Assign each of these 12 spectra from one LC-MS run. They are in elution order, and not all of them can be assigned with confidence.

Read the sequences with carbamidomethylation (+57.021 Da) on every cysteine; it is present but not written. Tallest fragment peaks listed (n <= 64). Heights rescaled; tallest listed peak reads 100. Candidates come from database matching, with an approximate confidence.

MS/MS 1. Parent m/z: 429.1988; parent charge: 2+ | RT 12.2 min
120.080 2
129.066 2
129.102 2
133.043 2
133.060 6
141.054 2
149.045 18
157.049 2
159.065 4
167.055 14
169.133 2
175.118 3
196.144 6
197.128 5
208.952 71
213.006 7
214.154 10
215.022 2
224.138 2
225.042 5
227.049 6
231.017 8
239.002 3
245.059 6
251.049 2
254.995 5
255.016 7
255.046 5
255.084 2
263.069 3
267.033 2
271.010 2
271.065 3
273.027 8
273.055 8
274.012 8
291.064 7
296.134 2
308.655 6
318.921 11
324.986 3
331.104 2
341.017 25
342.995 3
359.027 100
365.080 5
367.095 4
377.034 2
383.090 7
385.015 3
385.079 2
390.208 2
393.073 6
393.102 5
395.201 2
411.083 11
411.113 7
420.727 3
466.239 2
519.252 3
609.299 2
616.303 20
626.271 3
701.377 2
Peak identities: immonium C(cam) = 133.043; y1 = 133.060; b3 = 296.134; b4 = 395.201; b5 = 466.239; b6 = 626.271
Call: SHAVACVN, probability 0.70
Measured neutral mass: 856.383 Da

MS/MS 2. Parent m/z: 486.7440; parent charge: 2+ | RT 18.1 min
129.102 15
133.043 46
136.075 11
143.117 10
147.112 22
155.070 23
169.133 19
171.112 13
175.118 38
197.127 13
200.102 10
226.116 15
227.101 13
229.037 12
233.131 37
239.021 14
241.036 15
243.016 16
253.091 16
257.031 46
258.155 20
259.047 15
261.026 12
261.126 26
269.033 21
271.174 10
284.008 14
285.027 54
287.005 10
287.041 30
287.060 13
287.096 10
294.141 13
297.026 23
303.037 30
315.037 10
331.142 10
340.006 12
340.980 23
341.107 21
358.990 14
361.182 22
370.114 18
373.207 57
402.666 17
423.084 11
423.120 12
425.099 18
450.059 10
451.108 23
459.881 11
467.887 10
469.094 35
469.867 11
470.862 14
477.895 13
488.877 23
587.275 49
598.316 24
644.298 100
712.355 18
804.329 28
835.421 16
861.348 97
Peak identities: y1-H2O = 129.102; y1 = 147.112; b2-CH4SO = 197.127; a2 = 233.131; b2 = 261.126; y3 = 373.207; y5 = 598.316; y6 = 712.355
Call: M(ox)LNPQPEK, probability 0.55
Measured neutral mass: 971.473 Da

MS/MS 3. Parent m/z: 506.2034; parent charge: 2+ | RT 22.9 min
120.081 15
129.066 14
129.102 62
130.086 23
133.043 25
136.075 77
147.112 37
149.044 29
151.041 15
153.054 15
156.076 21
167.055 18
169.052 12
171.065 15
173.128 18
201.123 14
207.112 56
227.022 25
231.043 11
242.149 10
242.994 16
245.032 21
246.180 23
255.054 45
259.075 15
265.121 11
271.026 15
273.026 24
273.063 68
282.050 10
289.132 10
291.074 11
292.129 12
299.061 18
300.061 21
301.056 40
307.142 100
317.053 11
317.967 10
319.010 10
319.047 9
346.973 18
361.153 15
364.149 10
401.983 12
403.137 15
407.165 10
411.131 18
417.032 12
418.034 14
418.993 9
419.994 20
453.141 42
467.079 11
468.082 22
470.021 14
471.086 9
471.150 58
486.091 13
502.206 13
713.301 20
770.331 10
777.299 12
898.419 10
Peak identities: immonium C(cam) = 133.043; immonium Y = 136.075; y1 = 156.076; a2 = 207.112; b3 = 292.129; y3 = 403.137; y4 = 502.206; y7-CH4SO = 713.301; y7 = 777.299
Call: AYGAM(ox)VSCH, probability 0.75
Measured neutral mass: 1010.392 Da

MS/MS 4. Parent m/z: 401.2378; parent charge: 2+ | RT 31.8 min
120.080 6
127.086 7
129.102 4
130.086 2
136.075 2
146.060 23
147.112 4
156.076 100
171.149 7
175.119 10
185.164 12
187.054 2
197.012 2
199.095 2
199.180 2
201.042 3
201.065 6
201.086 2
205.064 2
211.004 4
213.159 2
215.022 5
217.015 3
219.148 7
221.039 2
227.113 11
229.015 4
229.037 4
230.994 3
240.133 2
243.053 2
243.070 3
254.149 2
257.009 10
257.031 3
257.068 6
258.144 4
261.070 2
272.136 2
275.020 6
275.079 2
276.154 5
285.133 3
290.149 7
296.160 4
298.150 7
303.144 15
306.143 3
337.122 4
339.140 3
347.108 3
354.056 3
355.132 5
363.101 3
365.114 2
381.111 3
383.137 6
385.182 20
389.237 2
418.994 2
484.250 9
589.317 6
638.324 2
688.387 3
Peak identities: y1-H2O = 129.102; y1-NH3 = 130.086; y1 = 147.112; a2 = 185.164; b2 = 213.159; y2-H2O = 258.144; y2 = 276.154; y3 = 389.237; y5 = 589.317; y6 = 688.387
Call: LVEAIEK, probability 0.35; IVALEEK, probability 0.35
Measured neutral mass: 800.461 Da

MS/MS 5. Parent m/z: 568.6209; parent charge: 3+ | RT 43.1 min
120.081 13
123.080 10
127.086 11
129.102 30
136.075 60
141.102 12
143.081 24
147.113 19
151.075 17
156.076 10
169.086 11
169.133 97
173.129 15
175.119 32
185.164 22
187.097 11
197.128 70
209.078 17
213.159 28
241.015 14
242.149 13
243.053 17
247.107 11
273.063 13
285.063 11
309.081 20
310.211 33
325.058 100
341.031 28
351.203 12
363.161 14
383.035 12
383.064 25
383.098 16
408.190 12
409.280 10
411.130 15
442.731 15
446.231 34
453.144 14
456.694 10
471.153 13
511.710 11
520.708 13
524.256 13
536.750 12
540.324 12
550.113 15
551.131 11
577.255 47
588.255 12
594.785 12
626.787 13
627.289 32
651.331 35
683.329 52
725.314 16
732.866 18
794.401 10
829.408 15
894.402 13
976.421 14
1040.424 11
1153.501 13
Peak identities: b2 = 143.081; y1 = 175.119; PVL internal = 310.211; y5++ = 363.161; PVLV internal = 409.280; y8-H2O++ = 511.710; y8++ = 520.708; y4-CH4SO = 524.256; y9++ = 577.255; y4 = 588.255; y10++ = 626.787; y11-CH4SO++ = 651.331; y11++ = 683.329; y5 = 725.314; y12++ = 732.866; y8-CH4SO = 976.421; y8 = 1040.424; y9 = 1153.501
Call: AAPVLVIEADHHM(ox)ER, probability 0.99
From protein: Thymidine kinase 2, mitochondrial (TK2, O00142); Residues: 229-243; Protein's organism: Homo sapiens; Measured neutral mass: 1702.841 Da

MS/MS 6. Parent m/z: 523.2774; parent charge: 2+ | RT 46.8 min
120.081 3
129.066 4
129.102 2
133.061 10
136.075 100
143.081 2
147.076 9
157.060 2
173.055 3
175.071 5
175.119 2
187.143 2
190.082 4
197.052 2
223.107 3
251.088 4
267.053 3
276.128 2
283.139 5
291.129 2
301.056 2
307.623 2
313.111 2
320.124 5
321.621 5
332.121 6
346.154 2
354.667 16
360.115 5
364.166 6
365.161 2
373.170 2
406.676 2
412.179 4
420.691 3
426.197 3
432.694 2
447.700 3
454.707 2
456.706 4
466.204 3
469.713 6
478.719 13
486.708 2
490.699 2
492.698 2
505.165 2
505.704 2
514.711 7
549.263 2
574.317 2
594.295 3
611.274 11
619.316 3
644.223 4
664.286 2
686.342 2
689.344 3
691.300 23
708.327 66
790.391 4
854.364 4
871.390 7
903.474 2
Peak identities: y1-H2O = 129.102; b2 = 143.081; y3-NH3 = 373.170; y5 = 574.317; y6 = 689.344; y7 = 790.391; y8 = 903.474
Call: AALTDAIQDK, probability 0.75
Measured neutral mass: 1044.540 Da

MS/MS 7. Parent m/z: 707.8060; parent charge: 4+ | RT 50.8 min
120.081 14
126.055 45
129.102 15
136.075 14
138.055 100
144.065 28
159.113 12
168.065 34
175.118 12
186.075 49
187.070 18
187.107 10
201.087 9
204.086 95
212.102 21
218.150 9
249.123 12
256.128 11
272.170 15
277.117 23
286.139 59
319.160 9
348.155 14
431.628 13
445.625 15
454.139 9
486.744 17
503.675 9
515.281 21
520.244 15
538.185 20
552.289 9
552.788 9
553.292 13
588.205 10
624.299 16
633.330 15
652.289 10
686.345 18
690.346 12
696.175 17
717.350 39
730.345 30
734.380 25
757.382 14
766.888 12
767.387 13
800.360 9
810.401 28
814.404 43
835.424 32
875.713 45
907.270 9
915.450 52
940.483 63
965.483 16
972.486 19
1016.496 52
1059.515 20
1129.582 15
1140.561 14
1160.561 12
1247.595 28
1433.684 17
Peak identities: nothing assigned
Call: no reliable match
Measured neutral mass: 2827.195 Da

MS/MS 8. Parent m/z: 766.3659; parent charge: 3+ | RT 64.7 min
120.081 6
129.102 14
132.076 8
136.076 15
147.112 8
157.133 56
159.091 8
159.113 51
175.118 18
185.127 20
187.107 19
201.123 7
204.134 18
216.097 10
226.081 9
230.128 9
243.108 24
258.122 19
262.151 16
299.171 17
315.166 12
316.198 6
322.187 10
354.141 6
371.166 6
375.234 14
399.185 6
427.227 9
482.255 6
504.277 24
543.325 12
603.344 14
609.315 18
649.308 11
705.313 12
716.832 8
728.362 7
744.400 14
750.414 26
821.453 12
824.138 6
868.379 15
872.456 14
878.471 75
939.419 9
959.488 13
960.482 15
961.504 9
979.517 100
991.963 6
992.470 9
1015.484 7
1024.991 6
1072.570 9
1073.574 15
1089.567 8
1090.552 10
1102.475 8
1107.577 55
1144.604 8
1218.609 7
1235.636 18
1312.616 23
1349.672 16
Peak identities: immonium Y = 136.076; a2 = 159.113; y1 = 175.118; b2 = 187.107; b3 = 315.166; y6 = 705.313; y12-NH3++ = 716.832; y7 = 868.379; y8 = 939.419; y17++ = 991.963; y17++ isotope = 992.470; y9 = 1102.475; y11 = 1312.616
Call: SVQSSLVM(ox)HPIYAYGSEEQR, probability 0.90
From protein: Glutaryl-CoA dehydrogenase, mitochondrial (GCDH, Q92947); Residues: 142-161; Protein's organism: Homo sapiens; Measured neutral mass: 2296.076 Da

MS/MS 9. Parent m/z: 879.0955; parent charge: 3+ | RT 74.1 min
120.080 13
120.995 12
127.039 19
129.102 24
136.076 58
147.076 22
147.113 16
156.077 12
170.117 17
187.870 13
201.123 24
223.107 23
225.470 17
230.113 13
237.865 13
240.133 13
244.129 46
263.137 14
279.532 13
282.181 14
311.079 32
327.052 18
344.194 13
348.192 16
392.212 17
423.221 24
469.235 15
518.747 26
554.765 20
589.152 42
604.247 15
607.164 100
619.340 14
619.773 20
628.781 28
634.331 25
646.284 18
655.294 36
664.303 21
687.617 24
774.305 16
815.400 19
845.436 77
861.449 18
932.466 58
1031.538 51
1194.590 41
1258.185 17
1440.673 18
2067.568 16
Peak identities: y1-H2O = 129.102; immonium Y = 136.076; y1 = 147.113; GTA internal = 230.113; ALY internal = 348.192; y4 = 392.212; y8++ = 423.221; y6 = 619.340; b13-H2O++ = 619.773; b13++ = 628.781; b14-H2O++ = 655.294; b14++ = 664.303; y8 = 845.436; y9 = 932.466; y10 = 1031.538; y11 = 1194.590; b15 = 1440.673
Call: SDPSGHLTGM(ox)VGTALYVSPEVQGSTK isolated at M+1, probability 0.90
From protein: eIF-2-alpha kinase GCN2 (EIF2AK4, Q9P2K8); Residues: 892-917; Protein's organism: Homo sapiens; Measured neutral mass: 2634.265 Da (M+1 peak)

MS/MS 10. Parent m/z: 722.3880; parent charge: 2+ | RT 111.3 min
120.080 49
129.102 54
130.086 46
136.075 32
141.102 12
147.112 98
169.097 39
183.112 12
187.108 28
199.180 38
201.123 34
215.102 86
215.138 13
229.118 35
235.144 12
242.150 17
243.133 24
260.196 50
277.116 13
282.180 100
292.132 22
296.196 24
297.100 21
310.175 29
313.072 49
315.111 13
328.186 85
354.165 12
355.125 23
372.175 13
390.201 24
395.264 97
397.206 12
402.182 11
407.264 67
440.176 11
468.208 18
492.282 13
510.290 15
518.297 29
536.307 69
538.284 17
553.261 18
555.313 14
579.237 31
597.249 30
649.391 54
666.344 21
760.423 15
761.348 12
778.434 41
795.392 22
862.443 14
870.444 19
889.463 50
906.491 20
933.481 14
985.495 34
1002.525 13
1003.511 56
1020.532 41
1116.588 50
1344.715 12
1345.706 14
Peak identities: immonium F = 120.080; y1-H2O = 129.102; y1-NH3 = 130.086; y1 = 147.112; a2 = 187.108; DL-CO internal = 201.123; b2 = 215.102; EI-CO internal = 215.138; DL internal = 229.118; EI internal = 243.133; y2 = 260.196; EF internal = 277.116; b3-H2O = 310.175; b3 = 328.186; EIE-H2O internal = 354.165; N(-nh3)QE internal = 355.125; EIE internal = 372.175; IEF internal = 390.201; y3 = 407.264; LN(-nh3)QE internal = 468.208; a5 = 510.290; y4-H2O = 518.297; y4 = 536.307; b5 = 538.284; y5 = 649.391; b6 = 666.344; y6-H2O = 760.423; y6 = 778.434; b7 = 795.392; y7-NH3 = 889.463; y7 = 906.491; y8-H2O = 985.495; y8 = 1003.511; y9 = 1116.588
Call: VDLLN(-nh3)QEIEFLK, probability 0.55; VDLLNQ(-nh3)EIEFLK, probability 0.10
Measured neutral mass: 1442.761 Da

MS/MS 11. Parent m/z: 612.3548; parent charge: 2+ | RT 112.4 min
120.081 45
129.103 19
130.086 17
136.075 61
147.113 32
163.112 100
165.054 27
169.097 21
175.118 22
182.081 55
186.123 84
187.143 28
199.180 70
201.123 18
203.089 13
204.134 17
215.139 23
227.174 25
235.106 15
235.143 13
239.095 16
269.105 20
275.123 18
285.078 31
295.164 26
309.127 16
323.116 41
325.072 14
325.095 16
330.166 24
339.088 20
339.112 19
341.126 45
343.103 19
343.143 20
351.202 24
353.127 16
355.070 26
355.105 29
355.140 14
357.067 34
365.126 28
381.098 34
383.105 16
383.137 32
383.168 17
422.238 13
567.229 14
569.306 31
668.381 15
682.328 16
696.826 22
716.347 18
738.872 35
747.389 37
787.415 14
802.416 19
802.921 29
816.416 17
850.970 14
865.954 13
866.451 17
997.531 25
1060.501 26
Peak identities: immonium F = 120.081; y1-H2O = 129.103; y1-NH3 = 130.086; y1 = 147.113; y2-H2O = 186.123; a2 = 199.180; y2 = 204.134; b2 = 227.174; y3 = 351.202; y4 = 422.238; y5 = 569.306; y6 = 668.381; y9 = 997.531
Call: ILDTLVFAFGK, probability 0.95
From protein: Transportin-2 (TNPO2, O14787); Residues: 519-529; Protein's organism: Homo sapiens; Measured neutral mass: 1222.695 Da

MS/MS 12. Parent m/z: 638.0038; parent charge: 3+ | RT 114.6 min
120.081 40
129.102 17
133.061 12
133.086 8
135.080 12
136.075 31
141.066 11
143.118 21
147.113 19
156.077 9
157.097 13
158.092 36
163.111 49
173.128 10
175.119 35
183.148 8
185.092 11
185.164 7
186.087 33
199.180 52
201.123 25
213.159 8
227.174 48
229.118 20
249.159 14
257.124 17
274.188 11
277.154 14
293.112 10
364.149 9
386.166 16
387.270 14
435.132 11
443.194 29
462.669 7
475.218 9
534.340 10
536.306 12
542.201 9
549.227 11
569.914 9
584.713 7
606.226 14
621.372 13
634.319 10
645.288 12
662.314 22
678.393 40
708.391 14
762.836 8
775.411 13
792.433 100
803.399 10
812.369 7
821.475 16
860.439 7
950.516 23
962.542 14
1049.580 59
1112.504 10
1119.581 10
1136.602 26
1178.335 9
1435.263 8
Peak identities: immonium F = 120.081; immonium Y = 136.075; a2 = 158.092; LS-CO internal = 173.128; y1 = 175.119; LV-CO internal = 185.164; b2 = 186.087; LL-CO internal = 199.180; LS internal = 201.123; LV internal = 213.159; LL internal = 227.174; YL-CO internal = 249.159; b3 = 257.124; y2 = 274.188; YL internal = 277.154; EY internal = 293.112; AEY internal = 364.149; b4 = 386.166; y3 = 387.270; y4 = 534.340; b5 = 549.227; y5 = 621.372; a6 = 634.319; b6-NH3 = 645.288; b6 = 662.314; y6 = 678.393; b7 = 775.411; y7 = 792.433; y9 = 962.542; y10 = 1049.580; b11 = 1119.581; y11 = 1136.602
Call: NAAEYLLSSGINGSFLVR isolated at M+1, probability 0.99
From protein: Tyrosine-protein kinase ABL1 (ABL1, P00519); Residues: 135-152; Protein's organism: Homo sapiens; Measured neutral mass: 1910.990 Da (M+1 peak)

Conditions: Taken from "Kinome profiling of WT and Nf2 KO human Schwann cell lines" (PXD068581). Sample from Homo sapiens. Sample details: strain: hTERT ipn02.3 2lambda Schwann cell line; material: cultured Schwann cells; genotype: NF2 knockout; clone: NF2 knockout clone 3; medium: DMEM with 10% fetal bovine serum; extract: multiplexed kinase inhibitor bead (MIB) enrichment. The digestion used trypsin. The measurements used Q Exactive HF as the mass spectrometer and HCD for fragmentation.